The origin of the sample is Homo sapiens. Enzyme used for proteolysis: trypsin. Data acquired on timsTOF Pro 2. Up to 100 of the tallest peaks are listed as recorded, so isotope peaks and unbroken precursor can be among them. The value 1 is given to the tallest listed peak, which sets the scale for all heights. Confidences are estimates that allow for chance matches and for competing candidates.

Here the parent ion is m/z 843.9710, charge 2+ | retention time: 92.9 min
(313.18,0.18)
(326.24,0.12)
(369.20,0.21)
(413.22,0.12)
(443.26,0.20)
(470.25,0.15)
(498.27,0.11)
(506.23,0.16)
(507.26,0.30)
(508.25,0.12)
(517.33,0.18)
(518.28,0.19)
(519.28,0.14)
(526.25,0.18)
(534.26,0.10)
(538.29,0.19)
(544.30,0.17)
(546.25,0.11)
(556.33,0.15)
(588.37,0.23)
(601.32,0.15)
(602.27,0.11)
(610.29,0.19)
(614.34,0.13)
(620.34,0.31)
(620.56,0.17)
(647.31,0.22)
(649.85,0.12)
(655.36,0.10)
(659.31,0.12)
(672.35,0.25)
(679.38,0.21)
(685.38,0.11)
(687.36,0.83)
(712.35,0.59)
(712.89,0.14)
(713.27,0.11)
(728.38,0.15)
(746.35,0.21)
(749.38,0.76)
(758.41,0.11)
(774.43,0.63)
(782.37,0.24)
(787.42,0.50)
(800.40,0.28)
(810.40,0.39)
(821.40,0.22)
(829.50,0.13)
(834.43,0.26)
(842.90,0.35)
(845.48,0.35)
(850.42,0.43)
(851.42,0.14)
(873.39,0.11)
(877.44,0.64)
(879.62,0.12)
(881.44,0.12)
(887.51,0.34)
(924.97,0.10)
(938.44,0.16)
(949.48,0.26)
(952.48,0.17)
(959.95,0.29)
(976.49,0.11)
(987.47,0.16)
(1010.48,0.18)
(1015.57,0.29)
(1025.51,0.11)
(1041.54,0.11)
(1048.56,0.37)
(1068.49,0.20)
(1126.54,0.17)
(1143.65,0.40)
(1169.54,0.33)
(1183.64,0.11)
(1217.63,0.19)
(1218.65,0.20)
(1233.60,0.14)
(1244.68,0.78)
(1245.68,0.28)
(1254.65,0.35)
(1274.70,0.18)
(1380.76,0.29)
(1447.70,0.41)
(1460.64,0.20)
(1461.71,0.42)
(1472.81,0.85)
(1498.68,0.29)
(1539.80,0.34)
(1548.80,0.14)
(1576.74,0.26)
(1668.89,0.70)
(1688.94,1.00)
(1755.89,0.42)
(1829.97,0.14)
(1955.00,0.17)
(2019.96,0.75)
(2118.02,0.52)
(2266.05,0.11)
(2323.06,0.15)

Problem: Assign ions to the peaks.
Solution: y5 517.33, y7 774.43, y8 887.51, y9 1015.57, y10 1143.65, y11 1244.68, y12^2 679.38, y13 1472.81, y14^2 787.42, b4 443.26, b5 544.30, b6 672.35, b7 800.40, y11-NH3^2 614.34, y13-NH3^2 728.38, b9-NH3 1025.51, y11 iso1 1245.68

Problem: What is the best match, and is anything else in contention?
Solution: {"ITN(deam)LTQQLEQASIVK": "very high, 98%"}

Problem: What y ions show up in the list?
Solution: y5, y7, y8, y9, y10, y11, y12, y13 and y14.